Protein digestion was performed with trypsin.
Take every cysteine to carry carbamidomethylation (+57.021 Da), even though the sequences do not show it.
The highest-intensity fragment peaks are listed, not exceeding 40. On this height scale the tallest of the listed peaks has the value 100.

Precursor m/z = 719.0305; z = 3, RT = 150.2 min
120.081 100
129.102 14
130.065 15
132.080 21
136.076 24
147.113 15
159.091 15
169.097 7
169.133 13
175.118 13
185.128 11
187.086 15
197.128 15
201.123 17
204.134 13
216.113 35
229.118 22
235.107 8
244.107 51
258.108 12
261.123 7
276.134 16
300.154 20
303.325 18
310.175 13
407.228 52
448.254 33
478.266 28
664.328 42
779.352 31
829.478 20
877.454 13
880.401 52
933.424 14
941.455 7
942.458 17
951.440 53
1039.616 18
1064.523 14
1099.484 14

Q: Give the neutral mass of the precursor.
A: 2154.070 Da = 3 × (m/z − 1.00728).

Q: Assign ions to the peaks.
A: 147.113 [y1] | 310.175 [y2] | 407.228 [y3] | 478.266 [y4] | 664.328 [y6] | 779.352 [y7] | 880.401 [y8] | 951.440 [y9] | 1064.523 [y10] | 244.107 [b2] | 129.102 [y1-H2O] | 933.424 [y9-H2O] | 216.113 [a2] | 169.097 [int. AP] | 185.128 [int. AL] | 201.123 [int. SL] | 258.108 [int. GEA] | 261.123 [int. PY] | 276.134 [int. FQ] | 120.081 [immonium F] | 136.076 [immonium Y] | 159.091 [immonium W]

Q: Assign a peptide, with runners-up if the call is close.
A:
1. GWFQSSLLTALATN(+0.98)GEAPYK (0.99)

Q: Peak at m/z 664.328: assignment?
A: The peak at m/z 664.328 is the ion y6, which here means the last 6 residues (GEAPYK), charge 1+.

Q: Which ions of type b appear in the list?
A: b2.

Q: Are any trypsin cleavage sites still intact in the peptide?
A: Missed cleavages: none.

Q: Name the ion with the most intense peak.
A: Ion immonium F is the peak at m/z 120.081: the immonium ion of phenylalanine.